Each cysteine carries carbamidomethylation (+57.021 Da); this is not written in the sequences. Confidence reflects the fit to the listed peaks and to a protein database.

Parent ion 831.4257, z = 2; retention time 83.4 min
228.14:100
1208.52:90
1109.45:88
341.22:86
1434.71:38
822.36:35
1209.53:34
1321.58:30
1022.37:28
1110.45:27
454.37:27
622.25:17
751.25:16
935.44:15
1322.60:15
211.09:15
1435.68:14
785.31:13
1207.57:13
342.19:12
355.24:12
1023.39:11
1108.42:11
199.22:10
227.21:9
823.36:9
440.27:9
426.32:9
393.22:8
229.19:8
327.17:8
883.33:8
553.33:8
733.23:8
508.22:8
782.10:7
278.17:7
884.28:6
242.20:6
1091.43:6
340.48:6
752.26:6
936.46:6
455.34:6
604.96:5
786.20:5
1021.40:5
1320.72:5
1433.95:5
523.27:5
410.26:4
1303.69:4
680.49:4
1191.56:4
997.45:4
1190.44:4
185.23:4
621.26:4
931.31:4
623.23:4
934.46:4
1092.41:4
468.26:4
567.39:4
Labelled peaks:
211.09,b2-NH3
228.14,b2
278.17,y2
341.22,b3
393.22,y3
426.32,a4
454.37,b4
455.34,b4 isotope
468.26,y8^2
508.22,y4
553.33,b5
604.96,y11^2
622.25,y5
733.23,y6-H2O
751.25,y6
752.26,y6 isotope
782.10,y14^2
822.36,y7
823.36,y7 isotope
935.44,y8
936.46,y8 isotope
1022.37,y9
1023.39,y9 isotope
1091.43,y10-H2O
1109.45,y10
1110.45,y10 isotope
1190.44,y11-H2O
1191.56,y11-NH3
1208.52,y11
1209.53,y11 isotope
1303.69,y12-H2O
1321.58,y12
1322.60,y12 isotope
1434.71,y13
1435.68,y13 isotope
Candidate sequences: {"VQLIVSSIAENDN(+0.98)MK": "secure"}
PTMs: deamidation on N13
Elemental formula: C70H120N18O26S
Error: +1.6 ppm
Matched intensity: 80%
Bonds covered: 13 of 14

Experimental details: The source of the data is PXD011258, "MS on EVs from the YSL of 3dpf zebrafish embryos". Sample from Danio rerio. Experimental condition: material: extracellular vesicles. Proteins were cut into peptides with trypsin. For these measurements the instrument was LTQ Orbitrap and fragmentation was done by HCD. MS2 resolution: low (0.5 m/z tolerance).